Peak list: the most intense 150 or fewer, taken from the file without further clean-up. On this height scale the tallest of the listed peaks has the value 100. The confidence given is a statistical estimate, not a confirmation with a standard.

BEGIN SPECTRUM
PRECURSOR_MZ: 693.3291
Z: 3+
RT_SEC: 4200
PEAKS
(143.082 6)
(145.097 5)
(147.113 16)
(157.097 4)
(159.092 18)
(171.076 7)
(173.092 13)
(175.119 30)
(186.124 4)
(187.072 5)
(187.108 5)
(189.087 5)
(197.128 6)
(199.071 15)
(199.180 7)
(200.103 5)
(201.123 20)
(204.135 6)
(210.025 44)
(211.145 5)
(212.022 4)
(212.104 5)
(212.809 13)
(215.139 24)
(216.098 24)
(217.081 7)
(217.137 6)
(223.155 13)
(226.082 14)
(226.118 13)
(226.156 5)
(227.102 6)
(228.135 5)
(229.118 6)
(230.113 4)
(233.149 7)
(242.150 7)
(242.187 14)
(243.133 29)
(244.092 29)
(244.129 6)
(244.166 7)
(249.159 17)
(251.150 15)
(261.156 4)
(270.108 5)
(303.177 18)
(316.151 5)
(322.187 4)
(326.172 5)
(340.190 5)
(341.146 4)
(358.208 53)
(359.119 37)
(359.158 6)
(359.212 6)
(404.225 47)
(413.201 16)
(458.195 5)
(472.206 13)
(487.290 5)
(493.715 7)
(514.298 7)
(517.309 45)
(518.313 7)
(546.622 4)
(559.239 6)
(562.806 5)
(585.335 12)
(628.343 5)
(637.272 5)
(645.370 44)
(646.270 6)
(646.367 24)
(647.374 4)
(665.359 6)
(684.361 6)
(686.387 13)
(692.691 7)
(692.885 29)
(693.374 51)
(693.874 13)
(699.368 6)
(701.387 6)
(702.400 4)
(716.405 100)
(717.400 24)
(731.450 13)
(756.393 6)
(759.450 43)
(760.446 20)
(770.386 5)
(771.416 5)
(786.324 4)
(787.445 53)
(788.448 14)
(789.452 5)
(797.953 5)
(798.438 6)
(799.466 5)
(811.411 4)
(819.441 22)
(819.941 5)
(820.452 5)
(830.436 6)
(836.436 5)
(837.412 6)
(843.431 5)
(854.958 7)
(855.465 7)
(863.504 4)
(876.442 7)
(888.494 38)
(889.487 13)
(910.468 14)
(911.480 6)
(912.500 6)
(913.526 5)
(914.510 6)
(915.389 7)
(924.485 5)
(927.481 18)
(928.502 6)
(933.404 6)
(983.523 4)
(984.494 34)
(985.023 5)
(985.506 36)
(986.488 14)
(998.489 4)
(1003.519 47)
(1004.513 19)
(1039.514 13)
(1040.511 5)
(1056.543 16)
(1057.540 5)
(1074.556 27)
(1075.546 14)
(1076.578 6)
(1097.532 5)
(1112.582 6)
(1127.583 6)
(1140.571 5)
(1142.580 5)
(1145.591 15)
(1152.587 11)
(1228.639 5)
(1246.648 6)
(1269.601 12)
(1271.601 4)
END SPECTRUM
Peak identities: 175.119 is y1, 303.177 is y2, 404.225 is y3, 517.309 is y4, 645.370 is y5, 716.405 is y6, 787.445 is y7, 888.494 is y8, 1003.519 is y9, 1074.556 is y10, 1145.591 is y11, 1246.648 is y12, 244.092 is b2, 359.119 is b3, 472.206 is b4, 559.239 is b5, 646.270 is b6, 933.404 is b8, 628.343 is y5-NH3, 985.506 is y9-H2O, 986.488 is y9-NH3, 1056.543 is y10-H2O, 1127.583 is y11-H2O, 1228.639 is y12-H2O, 226.082 is b2-H2O, 915.389 is b8-H2O, 216.098 is a2, 143.082 is int AA, 145.097 is int TA-CO, 173.092 is int TA, 187.072 is int AD, 189.087 is int DT-CO, 197.128 is int IT-H2O, 199.071 is int DT-H2O, 200.103 is int AQ, 201.123 is int LS, 212.104 is int TQ-H2O, 215.139 is int IT, 217.081 is int DT, 226.118 is int TAA-H2O, 229.118 is int DL, 230.113 is int TQ, 242.150 is int QI, 244.129 is int TAA, 316.151 is int DLS, 359.158 is int TAAD, 159.092 is imm. W, 518.313 is y4 isotope, 646.367 is y5 isotope, 647.374 is y5 2nd isotope, 788.448 is y7 isotope, 789.452 is y7 2nd isotope, 1057.540 is y10-H2O isotope
Candidate sequences:
#1 NEDLSSWTAADTAAQITQR - 0.99
Mods: none; Bonds covered: 17 of 18

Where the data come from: Sample source (organism): Homo sapiens. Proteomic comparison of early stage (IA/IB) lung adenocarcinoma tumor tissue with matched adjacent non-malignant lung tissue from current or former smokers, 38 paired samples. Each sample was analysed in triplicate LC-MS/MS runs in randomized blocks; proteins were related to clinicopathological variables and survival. Recorded for this sample: material: lung tissue; clinical group: adjacent non-malignant lung tissue; method: nanoLC-MS/MS, Q Exactive Plus, data-dependent, label-free. The fragmentation method was HCD.